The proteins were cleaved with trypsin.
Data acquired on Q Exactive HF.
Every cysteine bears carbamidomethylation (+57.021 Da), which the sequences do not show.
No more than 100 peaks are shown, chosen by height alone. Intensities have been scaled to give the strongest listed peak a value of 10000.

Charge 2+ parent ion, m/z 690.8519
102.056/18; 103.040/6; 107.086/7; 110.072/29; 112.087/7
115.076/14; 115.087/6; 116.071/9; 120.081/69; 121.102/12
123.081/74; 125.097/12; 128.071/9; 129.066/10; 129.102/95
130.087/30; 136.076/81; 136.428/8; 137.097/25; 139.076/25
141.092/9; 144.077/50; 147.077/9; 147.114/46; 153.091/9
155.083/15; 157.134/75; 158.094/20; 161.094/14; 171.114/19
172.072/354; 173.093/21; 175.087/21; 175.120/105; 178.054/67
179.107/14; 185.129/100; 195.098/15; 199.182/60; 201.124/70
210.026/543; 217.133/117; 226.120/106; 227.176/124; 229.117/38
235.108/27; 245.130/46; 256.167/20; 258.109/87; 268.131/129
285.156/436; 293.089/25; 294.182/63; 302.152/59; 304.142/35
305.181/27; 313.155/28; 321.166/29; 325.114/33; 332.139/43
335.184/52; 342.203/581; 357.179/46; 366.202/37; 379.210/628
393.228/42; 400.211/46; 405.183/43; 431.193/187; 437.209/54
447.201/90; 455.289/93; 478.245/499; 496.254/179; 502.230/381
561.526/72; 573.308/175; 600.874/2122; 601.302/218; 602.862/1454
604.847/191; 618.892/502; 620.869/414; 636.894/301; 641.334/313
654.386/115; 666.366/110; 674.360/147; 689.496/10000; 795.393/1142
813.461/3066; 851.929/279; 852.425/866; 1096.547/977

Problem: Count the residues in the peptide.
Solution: The peptide is 12 residues long.

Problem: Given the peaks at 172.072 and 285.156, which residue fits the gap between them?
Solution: That is a gap of 113.084, so it matches leucine or isoleucine (L/I) (residue mass 113.084).

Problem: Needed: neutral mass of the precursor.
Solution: The m/z less the proton mass (1.00728), all multiplied by 2, is 1379.689 Da.

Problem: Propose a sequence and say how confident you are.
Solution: NGIPFGEAVW(ox)FK
Estimated confidence: very likely, 90%
Other possibilities: none

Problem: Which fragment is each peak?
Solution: 102.056 [imm(E)]; 120.081 [imm(F)]; 129.102 [y1-H2O]; 130.087 [y1-NH3]; 144.077 [a2]; 147.114 [y1]; 172.072 [b2]; 258.109 [internal-GEA]; 268.131 [b3-NH3]; 285.156 [b3]; 294.182 [y2]; 302.152 [internal-PFG]; 357.179 [internal-GEAV]; 431.193 [internal-PFGE]; 478.245 [y3-H2O]; 496.254 [y3]; 502.230 [internal-EAVW(ox)]; 601.302 [internal-PFGEAV]; 666.366 [y5]; 852.425 [y7]; 1096.547 [y9]